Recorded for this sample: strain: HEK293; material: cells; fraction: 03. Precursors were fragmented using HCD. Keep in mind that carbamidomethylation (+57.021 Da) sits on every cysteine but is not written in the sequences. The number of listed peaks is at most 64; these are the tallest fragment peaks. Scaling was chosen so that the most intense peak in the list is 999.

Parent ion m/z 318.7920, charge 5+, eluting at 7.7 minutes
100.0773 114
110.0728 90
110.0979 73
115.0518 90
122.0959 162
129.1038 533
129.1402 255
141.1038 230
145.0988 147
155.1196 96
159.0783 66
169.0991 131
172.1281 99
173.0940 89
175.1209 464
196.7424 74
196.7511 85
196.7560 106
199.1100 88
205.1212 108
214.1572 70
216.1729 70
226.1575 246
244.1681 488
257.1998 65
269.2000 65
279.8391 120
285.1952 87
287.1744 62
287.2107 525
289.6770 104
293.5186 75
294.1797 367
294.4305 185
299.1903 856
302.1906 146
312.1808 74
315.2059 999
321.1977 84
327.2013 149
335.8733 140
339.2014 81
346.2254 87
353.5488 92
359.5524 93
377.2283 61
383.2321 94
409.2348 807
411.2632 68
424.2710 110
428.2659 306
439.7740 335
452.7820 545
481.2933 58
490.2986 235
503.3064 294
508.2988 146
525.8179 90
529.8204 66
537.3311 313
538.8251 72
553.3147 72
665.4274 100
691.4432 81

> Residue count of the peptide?
The peptide has 15 residues.

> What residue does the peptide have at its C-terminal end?
It is arginine (R).

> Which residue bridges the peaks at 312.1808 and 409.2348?
The distance between the peaks is 97.0540, which fits the residue mass of proline (P), 97.0528.

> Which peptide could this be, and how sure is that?
1) RKSAPATGGVKKPHR: 99%

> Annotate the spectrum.
m/z 175.1209: y1 +R
m/z 312.1808: y2 +H
m/z 409.2348: y3 +P
m/z 205.1212: y3 2+
m/z 537.3311: y4 +K
m/z 665.4274: y5 +K
m/z 411.2632: y7 2+ +GV
m/z 439.7740: y8 2+ +G
m/z 293.5186: y8 3+
m/z 490.2986: y9 2+ +T
m/z 327.2013: y9 3+
m/z 525.8179: y10 2+ +A
m/z 383.2321: y11 3+ +P
m/z 481.2933: y9-H2O 2+
m/z 285.1952: int. GVK
m/z 287.1744: int. KSA
m/z 110.0728: immonium H

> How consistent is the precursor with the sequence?
Theory gives m/z 318.7928; the error is then -2.4 ppm.